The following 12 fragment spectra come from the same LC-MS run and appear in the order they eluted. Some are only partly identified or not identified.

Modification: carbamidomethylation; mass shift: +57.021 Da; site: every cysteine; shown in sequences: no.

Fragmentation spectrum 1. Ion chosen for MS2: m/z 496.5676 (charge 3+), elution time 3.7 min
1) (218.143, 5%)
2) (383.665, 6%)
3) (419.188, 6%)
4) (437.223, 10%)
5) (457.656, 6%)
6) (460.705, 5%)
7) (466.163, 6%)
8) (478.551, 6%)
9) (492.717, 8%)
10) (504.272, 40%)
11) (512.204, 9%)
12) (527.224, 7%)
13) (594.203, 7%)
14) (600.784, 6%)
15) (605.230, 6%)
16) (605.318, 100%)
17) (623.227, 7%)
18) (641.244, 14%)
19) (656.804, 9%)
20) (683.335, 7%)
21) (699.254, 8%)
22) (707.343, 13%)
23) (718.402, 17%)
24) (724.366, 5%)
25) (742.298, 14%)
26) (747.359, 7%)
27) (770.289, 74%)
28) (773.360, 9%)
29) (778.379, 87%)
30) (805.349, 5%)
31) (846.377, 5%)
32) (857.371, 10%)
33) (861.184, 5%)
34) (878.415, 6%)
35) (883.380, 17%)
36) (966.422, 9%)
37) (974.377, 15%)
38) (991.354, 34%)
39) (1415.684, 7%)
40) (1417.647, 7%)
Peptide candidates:
1. ASEHSEEITSAQAK [0.90]
Formula: C60H98N18O26
Annotation: 605.32: y6; 770.29: b7; 504.27: y5; 883.38: b8; 718.40: y7; 641.24: b6; 512.20: b5; 656.80: y12-17^2; 492.72: b9^2; 623.23: b6-18; 527.22: b10-18^2; 600.78: y11^2

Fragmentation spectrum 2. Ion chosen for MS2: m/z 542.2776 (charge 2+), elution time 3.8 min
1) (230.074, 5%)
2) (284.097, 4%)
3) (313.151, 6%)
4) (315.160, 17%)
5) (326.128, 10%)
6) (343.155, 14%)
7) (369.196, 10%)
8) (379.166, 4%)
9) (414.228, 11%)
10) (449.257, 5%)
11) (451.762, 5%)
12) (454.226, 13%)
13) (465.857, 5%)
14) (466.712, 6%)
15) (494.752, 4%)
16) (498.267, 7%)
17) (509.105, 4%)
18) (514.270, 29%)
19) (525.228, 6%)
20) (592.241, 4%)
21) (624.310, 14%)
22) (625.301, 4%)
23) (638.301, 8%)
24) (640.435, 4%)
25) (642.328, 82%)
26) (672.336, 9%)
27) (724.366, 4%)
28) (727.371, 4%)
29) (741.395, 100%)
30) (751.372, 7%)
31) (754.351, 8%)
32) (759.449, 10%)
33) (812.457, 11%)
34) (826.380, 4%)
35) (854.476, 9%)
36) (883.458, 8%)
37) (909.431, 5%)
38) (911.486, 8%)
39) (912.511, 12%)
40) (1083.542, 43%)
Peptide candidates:
1. GDGLVQTTHR [0.99]
Formula: C44H74N16O16
Annotation: 741.40: y6; 642.33: y5; 1083.54: p; 514.27: y4; 343.16: b4; 624.31: y5-18; 854.48: y7; 911.49: y8; 754.35: b8-18; 313.15: y5-17^2; 909.43: b9; 230.07: b3; 625.30: y5-17; 724.37: y6-17

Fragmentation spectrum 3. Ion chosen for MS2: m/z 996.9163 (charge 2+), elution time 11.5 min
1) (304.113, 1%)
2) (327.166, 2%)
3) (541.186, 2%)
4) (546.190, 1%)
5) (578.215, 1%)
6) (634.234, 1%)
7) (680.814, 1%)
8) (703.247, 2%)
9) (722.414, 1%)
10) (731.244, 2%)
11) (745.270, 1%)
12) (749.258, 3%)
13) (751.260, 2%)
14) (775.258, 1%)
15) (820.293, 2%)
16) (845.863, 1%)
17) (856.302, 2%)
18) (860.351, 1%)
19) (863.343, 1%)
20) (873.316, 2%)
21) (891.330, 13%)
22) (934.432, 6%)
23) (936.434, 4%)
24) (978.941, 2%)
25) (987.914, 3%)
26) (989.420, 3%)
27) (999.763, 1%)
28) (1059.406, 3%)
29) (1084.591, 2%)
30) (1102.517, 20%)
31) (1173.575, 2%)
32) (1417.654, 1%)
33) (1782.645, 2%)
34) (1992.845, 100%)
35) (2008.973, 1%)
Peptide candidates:
1. STDSGEGDAAPAPTTTEEEK [0.90]
Formula: C79H125N21O39
Annotation: 1992.85: p; 1102.52: y10; 891.33: b10; 934.43: y8; 1059.41: b12; 987.91: p-18^2; 749.26: b8; 820.29: b9; 1173.58: y11; 731.24: b8-18; 873.32: b10-18; 634.23: b7; 304.11: b3

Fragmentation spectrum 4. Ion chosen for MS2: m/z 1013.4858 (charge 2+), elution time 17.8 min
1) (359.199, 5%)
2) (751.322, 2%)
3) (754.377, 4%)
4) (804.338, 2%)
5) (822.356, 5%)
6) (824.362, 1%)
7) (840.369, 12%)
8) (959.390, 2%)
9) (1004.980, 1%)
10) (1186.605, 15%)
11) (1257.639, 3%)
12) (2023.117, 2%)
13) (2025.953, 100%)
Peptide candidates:
1. TGTFSSSTAPPTSSSATVPSR [0.60]
Annotation: 1186.61: y12; 840.37: b9; 822.36: b9-18; 359.20: y3; 1257.64: y13; 751.32: b8-18; 1004.98: p-17^2

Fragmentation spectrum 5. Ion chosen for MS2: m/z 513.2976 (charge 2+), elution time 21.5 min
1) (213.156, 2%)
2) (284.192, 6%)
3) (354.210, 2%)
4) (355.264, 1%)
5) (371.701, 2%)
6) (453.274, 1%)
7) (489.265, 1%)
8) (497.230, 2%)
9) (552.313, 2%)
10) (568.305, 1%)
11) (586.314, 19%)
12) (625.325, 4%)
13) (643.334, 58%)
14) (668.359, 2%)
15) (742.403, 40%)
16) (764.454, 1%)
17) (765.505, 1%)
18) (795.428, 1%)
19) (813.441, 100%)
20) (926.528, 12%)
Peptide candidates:
1. VLAVGPGGLDK [0.99]
Formula: C46H80N12O14
Annotation: 813.44: y9; 643.33: y7; 742.40: y8; 586.31: y6; 926.53: y10; 284.19: b3; 625.33: y7-18; 213.16: b2; 371.70: y8^2; 795.43: y9-18; 489.27: y5; 764.45: b9; 568.31: y6-18

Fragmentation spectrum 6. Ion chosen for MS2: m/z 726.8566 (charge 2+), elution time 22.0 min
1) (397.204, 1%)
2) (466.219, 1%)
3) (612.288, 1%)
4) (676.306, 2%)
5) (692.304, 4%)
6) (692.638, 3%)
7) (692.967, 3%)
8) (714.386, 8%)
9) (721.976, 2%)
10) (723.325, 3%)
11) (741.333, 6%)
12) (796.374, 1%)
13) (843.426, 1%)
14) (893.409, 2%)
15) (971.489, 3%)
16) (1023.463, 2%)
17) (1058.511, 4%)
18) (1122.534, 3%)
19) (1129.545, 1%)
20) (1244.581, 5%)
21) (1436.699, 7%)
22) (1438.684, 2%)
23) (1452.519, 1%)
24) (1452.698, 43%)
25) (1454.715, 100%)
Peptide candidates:
1. RFDVYPDVAEGGK [0.60]
Annotation: 893.41: b7

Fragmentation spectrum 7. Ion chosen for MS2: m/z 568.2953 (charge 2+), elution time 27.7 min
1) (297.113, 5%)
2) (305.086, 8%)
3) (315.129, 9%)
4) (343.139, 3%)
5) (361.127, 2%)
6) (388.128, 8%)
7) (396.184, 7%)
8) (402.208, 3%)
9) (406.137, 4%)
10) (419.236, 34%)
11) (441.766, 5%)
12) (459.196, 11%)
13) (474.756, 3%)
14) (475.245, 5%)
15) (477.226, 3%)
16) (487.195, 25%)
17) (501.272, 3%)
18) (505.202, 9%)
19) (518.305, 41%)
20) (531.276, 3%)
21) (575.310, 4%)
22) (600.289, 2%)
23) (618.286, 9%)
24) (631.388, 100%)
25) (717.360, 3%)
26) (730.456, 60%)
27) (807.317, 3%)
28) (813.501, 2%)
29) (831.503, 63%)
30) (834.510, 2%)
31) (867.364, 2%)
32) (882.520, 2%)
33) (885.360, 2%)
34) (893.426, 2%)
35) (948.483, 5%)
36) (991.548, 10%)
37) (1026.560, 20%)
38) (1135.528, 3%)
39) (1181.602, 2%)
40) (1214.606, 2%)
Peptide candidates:
1. SGCTVIVPFR [0.99]
Formula: C50H82N14O14S
Annotation: 631.39: y5; 831.50: y7; 730.46: y6; 518.31: y4; 419.24: y3; 487.20: b5-18; 618.29: b6; 505.20: b5; 388.13: b4-18; 305.09: b3; 406.14: b4; 402.21: y3-17; 501.27: y4-17; 717.36: b7; 813.50: y7-18

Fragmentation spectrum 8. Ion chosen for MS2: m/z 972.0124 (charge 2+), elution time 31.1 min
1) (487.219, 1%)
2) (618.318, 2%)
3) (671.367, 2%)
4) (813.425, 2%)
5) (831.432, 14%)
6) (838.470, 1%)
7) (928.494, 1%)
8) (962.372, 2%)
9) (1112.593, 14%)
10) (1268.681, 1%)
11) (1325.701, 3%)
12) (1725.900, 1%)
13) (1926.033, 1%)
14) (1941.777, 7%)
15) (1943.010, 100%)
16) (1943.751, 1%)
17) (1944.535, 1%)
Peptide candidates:
1. FATGQIGGVPGSSLGPIEAGK [0.90]
Formula: C86H139N23O28
Annotation: 1943.01: p; 831.43: b9; 1112.59: y12; 1325.70: y15; 813.43: b9-18; 618.32: b6; 671.37: y7; 928.49: b10; 1268.68: y14

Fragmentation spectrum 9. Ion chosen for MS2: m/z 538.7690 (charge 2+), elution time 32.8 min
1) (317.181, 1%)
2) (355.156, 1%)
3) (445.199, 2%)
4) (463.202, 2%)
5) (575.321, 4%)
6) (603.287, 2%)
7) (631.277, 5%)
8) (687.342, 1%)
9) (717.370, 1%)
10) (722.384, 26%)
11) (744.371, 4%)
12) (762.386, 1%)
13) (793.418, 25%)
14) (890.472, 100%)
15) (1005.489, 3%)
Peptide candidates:
1. ADPAFEWLK [0.99]
Formula: C52H73N11O14
Annotation: 890.47: y7; 722.38: y5; 793.42: y6; 631.28: b6; 744.37: int(PAFEWL); 575.32: y4; 1005.49: y8; 355.16: b4

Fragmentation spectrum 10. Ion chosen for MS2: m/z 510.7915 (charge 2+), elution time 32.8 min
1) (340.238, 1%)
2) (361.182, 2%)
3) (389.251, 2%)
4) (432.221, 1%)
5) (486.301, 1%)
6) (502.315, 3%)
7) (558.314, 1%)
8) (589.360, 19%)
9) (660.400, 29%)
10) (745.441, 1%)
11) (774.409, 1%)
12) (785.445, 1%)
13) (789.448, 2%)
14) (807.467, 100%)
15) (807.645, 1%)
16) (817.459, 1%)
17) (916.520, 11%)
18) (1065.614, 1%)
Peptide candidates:
1. NVFASLLTR [0.99]
Formula: C46H77N13O13
Annotation: 807.47: y7; 660.40: y6; 589.36: y5; 389.25: y3; 789.45: y7-18; 361.18: b3; 432.22: b4

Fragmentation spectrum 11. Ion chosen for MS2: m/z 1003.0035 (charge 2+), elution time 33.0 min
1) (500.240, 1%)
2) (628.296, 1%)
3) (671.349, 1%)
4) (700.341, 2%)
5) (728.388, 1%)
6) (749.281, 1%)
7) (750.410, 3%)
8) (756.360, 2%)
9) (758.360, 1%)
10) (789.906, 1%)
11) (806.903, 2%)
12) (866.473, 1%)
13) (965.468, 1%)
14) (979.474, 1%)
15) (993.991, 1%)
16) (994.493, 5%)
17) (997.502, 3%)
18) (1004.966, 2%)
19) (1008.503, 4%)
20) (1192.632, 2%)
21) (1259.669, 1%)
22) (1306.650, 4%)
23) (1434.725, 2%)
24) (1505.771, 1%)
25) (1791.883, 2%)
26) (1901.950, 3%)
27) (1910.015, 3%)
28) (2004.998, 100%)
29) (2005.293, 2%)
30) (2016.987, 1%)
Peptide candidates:
1. AAATGGAAGAGGALGSNSLDFLR [0.90]
Formula: C84H137N27O30
Annotation: 2005.00: p; 994.49: p-17^2; 1008.50: y9; 1306.65: y13; 750.41: y6; 997.50: b14; 1192.63: y11; 756.36: b11; 1434.73: y15; 1791.88: y20; 628.30: b9; 979.47: b14-18; 500.24: b7; 993.99: p-18^2; 1505.77: y16

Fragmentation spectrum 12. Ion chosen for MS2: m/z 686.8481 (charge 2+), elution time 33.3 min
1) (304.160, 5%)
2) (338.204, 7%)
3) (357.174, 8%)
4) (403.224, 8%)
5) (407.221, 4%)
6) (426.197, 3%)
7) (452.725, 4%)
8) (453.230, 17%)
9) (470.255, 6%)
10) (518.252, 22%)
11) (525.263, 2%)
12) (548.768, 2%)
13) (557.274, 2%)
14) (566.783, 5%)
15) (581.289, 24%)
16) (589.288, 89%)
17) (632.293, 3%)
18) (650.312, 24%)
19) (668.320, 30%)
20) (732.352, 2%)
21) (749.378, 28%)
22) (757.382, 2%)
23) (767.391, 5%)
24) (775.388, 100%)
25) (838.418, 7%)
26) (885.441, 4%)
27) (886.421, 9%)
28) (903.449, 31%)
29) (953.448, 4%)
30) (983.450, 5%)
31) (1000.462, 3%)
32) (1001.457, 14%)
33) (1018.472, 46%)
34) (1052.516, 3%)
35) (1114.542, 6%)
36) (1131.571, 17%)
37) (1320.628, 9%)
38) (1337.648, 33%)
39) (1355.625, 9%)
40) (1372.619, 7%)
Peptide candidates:
1. QILDQSVADVER [0.99]
Formula: C57H97N17O22
Annotation: 775.39: y7; 589.29: y5; 1018.47: y9; 903.45: y8; 668.32: b6-17; 581.29: b5-17; 518.25: y4; 453.23: b4-17; 1131.57: y10; 1001.46: y9-17; 886.42: y8-17; 357.17: int(LDQ); 403.22: y3; 338.20: b3-17; 838.42: b8-17; 1114.54: y10-17; 470.26: b4; 304.16: y2; 767.39: b7-17; 885.44: y8-18; 953.45: b9-17; 1052.52: b10-17; 1000.46: y9-18; 757.38: y7-18; 557.27: y10-18^2

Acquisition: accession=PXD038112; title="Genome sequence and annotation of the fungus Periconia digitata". The sample analysed here came from Periconia digitata. Proteomic data were generated to support genome annotation of the fungus Periconia digitata, grown in several liquid media. Mycelium proteins were extracted sequentially with different buffers and analysed by LC-MS/MS. Recorded for this sample: strain: Y3 (CNCM I-4278); material: mycelium. The digesting enzyme was trypsin. Acquired on timsTOF Pro.